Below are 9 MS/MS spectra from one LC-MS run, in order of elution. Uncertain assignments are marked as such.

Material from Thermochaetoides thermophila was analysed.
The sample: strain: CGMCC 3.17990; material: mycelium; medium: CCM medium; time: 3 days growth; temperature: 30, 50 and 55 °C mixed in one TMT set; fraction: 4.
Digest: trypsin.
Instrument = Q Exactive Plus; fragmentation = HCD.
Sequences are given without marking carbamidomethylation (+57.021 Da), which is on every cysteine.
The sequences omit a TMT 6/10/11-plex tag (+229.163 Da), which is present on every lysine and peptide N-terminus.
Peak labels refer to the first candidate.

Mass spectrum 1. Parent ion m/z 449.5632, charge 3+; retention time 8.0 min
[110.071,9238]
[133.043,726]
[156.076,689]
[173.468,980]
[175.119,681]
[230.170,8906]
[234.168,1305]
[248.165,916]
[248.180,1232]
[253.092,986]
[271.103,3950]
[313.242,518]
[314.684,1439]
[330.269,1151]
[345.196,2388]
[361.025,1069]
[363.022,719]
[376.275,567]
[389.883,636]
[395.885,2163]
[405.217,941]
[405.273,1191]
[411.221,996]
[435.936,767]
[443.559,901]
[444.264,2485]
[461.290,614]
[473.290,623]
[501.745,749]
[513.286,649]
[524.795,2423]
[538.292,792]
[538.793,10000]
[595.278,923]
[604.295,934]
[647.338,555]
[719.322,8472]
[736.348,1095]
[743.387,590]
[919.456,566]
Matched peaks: 271.103 = y2; 314.684 = y3++; 743.387 = y4; 501.745 = y6++; 345.196 = b1; 444.264 = b2; 604.295 = b3; 719.322 = b4; 538.793 = b5++; 253.092 = y2-H2O; 443.559 = precursor-H2O+++; 473.290 = int(DK); 110.071 = imm H; 133.043 = imm C(cam); 230.170 = intact tag
Best match: DVCDKHD
Chance of being right: 98%
Modified residues: only the fixed ones; Organism: Chaetomium thermophilum

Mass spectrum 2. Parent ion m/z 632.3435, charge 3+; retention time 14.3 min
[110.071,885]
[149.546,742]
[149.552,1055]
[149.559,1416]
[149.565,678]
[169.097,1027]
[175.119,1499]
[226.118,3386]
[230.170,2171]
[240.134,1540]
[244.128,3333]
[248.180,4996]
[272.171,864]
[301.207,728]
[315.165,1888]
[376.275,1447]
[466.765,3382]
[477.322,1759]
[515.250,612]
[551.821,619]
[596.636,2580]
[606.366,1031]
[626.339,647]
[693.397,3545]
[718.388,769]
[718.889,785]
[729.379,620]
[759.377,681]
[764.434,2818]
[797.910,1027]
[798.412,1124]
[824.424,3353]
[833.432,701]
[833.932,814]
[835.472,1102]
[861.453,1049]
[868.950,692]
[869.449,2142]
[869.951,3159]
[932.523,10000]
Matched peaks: 376.275 = y1; 515.250 = b7++; 626.339 = precursor-NH3+++; 110.071 = imm H; 230.170 = intact tag
Best match: QGGYHEQAAYLAK with an M+1 precursor
Chance of being right: 45%
Other contenders: LRDGWEKM[Oxidation]ETR (confidence 5%)
The fragments do not clearly separate these candidates.

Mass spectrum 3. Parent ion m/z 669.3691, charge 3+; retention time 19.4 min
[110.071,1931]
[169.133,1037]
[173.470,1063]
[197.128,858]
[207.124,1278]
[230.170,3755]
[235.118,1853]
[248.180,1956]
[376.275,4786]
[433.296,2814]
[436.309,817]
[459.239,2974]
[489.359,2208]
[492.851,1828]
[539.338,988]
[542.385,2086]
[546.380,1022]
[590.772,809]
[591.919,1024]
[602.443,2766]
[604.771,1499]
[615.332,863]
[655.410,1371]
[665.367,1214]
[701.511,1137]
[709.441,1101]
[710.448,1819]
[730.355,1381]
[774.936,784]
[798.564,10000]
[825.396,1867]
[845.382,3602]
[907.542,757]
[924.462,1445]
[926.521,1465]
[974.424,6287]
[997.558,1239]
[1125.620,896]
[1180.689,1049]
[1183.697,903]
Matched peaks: 376.275 = y1; 489.359 = y2; 602.443 = y3; 701.511 = y4; 798.564 = y5; 459.239 = b2; 615.332 = b4; 730.355 = b5; 845.382 = b6; 974.424 = b7; 604.771 = b9++; 169.133 = int(PV-CO); 197.128 = int(PV); 207.124 = int(PH-CO); 235.118 = int(PH); 110.071 = imm H; 230.170 = intact tag
Best match: NN[Deamidated]GVDDEPHPVLLK
Chance of being right: 85%
Other contenders: N[Deamidated]NGVDDEPHPVLLK (confidence 15%)
The doubt is over which residue is modified.
Modified residues: deamidation on N2; Organism: Chaetomium thermophilum

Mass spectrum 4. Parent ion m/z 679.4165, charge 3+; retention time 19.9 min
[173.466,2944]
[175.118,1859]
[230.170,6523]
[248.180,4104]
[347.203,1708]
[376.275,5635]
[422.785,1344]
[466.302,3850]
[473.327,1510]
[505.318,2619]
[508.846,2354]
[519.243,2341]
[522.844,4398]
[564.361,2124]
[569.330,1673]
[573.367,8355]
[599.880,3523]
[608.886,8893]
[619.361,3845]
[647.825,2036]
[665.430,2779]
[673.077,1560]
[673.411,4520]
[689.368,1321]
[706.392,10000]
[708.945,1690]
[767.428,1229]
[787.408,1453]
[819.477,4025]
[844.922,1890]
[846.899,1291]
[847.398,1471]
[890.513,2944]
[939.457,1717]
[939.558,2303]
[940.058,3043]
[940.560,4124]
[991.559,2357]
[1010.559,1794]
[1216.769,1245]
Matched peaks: 376.275 = y1; 505.318 = y2; 619.361 = y3; 706.392 = y4; 819.477 = y5; 890.513 = y6; 991.559 = y7; 422.785 = b4++; 466.302 = b5++; 522.844 = b6++; 573.367 = b7++; 1216.769 = b8; 608.886 = b8++; 665.430 = b9++; 708.945 = b10++; 689.368 = y4-NH3; 564.361 = b7-H2O++; 599.880 = b8-H2O++; 673.077 = precursor-H2O+++; 673.411 = precursor-NH3+++; 230.170 = intact tag
Best match: KVASSLTALSNEK with an M+1 precursor
Chance of being right: 99%
Modified residues: only the fixed ones; Organism: Chaetomium thermophilum

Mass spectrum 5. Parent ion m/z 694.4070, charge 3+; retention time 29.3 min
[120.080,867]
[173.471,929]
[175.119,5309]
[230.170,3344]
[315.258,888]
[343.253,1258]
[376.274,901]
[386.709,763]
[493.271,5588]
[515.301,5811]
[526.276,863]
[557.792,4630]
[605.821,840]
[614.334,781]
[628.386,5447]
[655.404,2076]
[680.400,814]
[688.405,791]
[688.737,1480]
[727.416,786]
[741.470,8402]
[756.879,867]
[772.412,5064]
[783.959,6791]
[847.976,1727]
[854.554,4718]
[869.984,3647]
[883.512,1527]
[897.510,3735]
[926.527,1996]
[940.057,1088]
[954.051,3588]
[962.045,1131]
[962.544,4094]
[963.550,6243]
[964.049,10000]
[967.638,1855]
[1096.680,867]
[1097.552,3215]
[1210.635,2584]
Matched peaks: 175.119 = y1; 772.412 = y6; 386.709 = y6++; 493.271 = y8++; 557.792 = y9++; 614.334 = y10++; 727.416 = y12++; 869.984 = y15++; 343.253 = b1; 515.301 = b3; 628.386 = b4; 741.470 = b5; 854.554 = b6; 967.638 = b7; 1096.680 = b8; 655.404 = b10++; 847.976 = b13++; 897.510 = b14++; 954.051 = b15++; 1097.552 = y9-NH3; 1210.635 = y10-NH3; 605.821 = y10-NH3++; 315.258 = a1; 688.405 = precursor-H2O+++; 688.737 = precursor-NH3+++; 230.170 = intact tag
Best match: LGDILILQ[Deamidated]GRPCQVIR
Chance of being right: 99%
Modified residues: deamidation on Q8; Organism: Chaetomium thermophilum

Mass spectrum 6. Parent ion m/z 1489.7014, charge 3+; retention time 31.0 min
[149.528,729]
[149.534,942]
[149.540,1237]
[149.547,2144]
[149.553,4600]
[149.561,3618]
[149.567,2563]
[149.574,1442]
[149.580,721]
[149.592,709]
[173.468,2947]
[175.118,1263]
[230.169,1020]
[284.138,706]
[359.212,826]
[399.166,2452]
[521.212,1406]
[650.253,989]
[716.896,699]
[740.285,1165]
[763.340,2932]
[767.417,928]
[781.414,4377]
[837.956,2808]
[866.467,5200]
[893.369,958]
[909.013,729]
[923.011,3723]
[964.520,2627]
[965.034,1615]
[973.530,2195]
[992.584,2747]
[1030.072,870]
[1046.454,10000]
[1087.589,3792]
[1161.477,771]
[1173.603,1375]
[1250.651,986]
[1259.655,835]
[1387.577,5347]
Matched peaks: 175.118 = y1; 521.212 = y4; 650.253 = y5; 763.340 = y6; 1046.454 = y9; 1161.477 = y10; 1387.577 = y12; 893.369 = y15++; 359.212 = b1; 992.584 = b4; 716.896 = b9++; 781.414 = b10++; 837.956 = b11++; 866.467 = b12++; 923.011 = b13++; 973.530 = b14++; 1030.072 = b15++; 1087.589 = b16++; 1173.603 = b18++; 1259.655 = b20++; 964.520 = b14-H2O++; 1250.651 = b20-H2O++; 284.138 = int(PW); 399.166 = int(PWD); 740.285 = int(PWDPED); 230.169 = intact tag
Best match: EEFKPTQGGEIGITLN[Deamidated]GDATYPWDPEDPADIEACDR with an M+1 precursor
Chance of being right: 90%
Modified residues: deamidation on N16; Organism: Chaetomium thermophilum

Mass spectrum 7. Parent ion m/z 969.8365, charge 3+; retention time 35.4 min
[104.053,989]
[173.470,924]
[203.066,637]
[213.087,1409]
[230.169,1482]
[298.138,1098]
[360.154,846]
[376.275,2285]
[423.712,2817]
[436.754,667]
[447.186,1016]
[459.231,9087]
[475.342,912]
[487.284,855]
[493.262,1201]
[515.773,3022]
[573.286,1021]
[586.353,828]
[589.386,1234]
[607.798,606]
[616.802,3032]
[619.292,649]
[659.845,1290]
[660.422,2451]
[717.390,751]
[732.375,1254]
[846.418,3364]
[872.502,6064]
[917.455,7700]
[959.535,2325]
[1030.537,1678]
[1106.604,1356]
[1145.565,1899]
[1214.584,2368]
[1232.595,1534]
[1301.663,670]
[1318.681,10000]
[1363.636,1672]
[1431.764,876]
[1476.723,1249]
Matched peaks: 376.275 = y1; 475.342 = y2; 589.386 = y3; 660.422 = y4; 872.502 = y6; 436.754 = y6++; 959.535 = y7; 1106.604 = y8; 1318.681 = y10; 659.845 = y10++; 1431.764 = y11; 619.292 = b3; 732.375 = b4; 846.418 = b5; 917.455 = b6; 1030.537 = b7; 1145.565 = b8; 1232.595 = b9; 1363.636 = b10; 1476.723 = b11; 1301.663 = y10-NH3; 1214.584 = b9-H2O; 203.066 = int(DS); 213.087 = int(PD); 360.154 = int(PDF); 447.186 = int(LDSM); 104.053 = imm M; 230.169 = intact tag
Best match: Q[Ammonia-loss]DYLNALDSMIIPDFSPDANVK
Chance of being right: 40%

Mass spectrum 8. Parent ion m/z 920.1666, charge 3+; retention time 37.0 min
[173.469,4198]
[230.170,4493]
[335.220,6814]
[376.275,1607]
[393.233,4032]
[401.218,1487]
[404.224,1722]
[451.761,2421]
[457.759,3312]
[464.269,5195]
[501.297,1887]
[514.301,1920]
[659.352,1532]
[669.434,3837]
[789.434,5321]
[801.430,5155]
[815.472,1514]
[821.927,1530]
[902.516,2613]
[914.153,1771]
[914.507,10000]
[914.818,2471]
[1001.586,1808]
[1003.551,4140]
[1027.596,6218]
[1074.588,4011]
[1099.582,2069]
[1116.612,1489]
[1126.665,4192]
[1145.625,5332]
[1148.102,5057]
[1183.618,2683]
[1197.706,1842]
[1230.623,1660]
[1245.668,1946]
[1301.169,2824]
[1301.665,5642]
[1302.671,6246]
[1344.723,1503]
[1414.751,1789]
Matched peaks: 404.224 = y4; 815.472 = y8; 1003.551 = y10; 1074.588 = y11; 1145.625 = y12; 801.430 = b5; 914.507 = b6; 1027.596 = b7; 1126.665 = b8; 1197.706 = b9; 914.153 = precursor-NH3+++; 230.170 = intact tag
Best match: NSLEQLIVASNDVAASTAQLVAASR with an M+1 precursor
Chance of being right: 80%
Other contenders: NSLEQLIVASN[Deamidated]DVAASTAQLVAASR (confidence 10%)
A deamidated peptide is hard to tell from a heavier isotope of the unmodified one.
Organism: Chaetomium thermophilum
Another precursor seems to contribute: YAPVEIVDEVIAMWEDHRK, 3+, precursor 920.16. Ions: 376.275 = y1; 464.269 = b2; 669.434 = y3; 789.434 = b5; 902.516 = b6; 1001.586 = b7; 1099.582 = y6; 1116.612 = b8; 1230.623 = y7; 1301.665 = y8; 1344.723 = b10; 1414.751 = y9

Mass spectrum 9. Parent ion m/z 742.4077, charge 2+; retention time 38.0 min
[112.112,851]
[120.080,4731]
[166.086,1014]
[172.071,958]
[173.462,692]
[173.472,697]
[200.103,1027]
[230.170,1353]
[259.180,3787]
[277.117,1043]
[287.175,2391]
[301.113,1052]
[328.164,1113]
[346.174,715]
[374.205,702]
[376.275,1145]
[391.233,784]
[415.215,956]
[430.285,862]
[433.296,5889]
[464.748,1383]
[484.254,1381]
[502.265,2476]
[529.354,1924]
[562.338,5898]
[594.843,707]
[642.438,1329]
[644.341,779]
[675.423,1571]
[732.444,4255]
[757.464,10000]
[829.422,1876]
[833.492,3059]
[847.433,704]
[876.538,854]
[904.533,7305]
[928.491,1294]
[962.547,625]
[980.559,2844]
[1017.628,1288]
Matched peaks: 166.086 = y1; 430.285 = b2; 529.354 = b3; 642.438 = b4; 757.464 = b5; 904.533 = b6; 277.117 = y2-H2O; 876.538 = a6; 301.113 = int(NGE); 120.080 = imm F; 230.170 = intact tag
Best match: VTVLDFINGEF with an M+1 precursor
Chance of being right: 99%
Modified residues: only the fixed ones; Organism: Chaetomium thermophilum